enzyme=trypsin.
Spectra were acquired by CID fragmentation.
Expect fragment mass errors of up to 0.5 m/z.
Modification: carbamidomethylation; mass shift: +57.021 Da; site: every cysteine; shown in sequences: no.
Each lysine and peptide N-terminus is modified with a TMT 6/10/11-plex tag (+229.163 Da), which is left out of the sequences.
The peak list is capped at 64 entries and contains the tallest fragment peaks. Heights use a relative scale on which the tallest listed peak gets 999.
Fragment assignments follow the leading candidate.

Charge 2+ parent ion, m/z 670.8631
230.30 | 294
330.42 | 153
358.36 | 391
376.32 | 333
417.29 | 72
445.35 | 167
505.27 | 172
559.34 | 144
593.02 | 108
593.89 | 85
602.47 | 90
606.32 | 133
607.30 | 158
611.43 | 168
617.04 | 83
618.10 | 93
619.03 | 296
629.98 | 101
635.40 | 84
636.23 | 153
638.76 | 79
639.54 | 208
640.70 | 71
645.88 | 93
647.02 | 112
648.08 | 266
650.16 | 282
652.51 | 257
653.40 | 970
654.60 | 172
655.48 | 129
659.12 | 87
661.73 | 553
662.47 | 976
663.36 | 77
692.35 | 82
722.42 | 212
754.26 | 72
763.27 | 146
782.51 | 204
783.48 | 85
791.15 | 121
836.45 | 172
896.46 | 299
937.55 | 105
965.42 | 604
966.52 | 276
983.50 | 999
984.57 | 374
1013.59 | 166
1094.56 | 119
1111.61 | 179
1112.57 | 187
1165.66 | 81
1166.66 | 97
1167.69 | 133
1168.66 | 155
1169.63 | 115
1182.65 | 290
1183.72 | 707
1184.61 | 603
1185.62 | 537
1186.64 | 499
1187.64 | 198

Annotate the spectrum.
b1 or y1-H2O	358.36
y1	376.32
a2	417.29
b2	445.35
y2	505.27
b3	559.34
parent-H2O^2+	661.73
b4	722.42
y4	782.51
y4 isotope	783.48
b5	836.45
y5	896.46
b6	965.42
y6	983.50
y6 isotope	984.57

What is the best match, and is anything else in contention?
QSNYNEK (99%)

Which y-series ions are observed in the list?
y1, y2, y4, y5 and y6.